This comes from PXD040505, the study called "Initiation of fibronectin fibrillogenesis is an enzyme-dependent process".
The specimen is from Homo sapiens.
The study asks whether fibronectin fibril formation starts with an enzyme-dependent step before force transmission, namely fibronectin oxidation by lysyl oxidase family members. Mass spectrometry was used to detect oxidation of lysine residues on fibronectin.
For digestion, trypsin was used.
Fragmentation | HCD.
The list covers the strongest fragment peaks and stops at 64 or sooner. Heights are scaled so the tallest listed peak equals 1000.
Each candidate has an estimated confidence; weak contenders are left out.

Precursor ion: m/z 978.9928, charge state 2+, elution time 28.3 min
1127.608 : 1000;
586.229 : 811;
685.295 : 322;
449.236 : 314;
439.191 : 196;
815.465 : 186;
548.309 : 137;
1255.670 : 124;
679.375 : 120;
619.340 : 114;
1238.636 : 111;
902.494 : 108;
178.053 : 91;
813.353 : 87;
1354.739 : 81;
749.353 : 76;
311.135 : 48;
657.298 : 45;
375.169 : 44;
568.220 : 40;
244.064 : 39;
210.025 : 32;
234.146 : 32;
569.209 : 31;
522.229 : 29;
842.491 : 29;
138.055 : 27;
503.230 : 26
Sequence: QAQQM(ox)VQPQSPVAVSQSK
Est. probability: 0.99
Mass error: -1.2 ppm
Share of listed intensity explained: 87%
Bond coverage: 9 of 17
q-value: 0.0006
Observed mass: 1955.971 Da
Order not shown by the fragments: Q1-M5, P8-Q9, P11-V12, S15-Q16, S17-K18
Fragment assignments:
234.15,y2
311.14,b3-NH3
375.17,internal-QM(ox)V
439.19,b4-NH3
449.24,y4
503.23,internal-QQM(ox)V
548.31,y5
586.23,b5-NH3
619.34,y6
685.30,b6-NH3
813.35,b7-NH3
815.47,y8
902.49,y9
1127.61,y11
1238.64,y12-NH3
1255.67,y12
1354.74,y13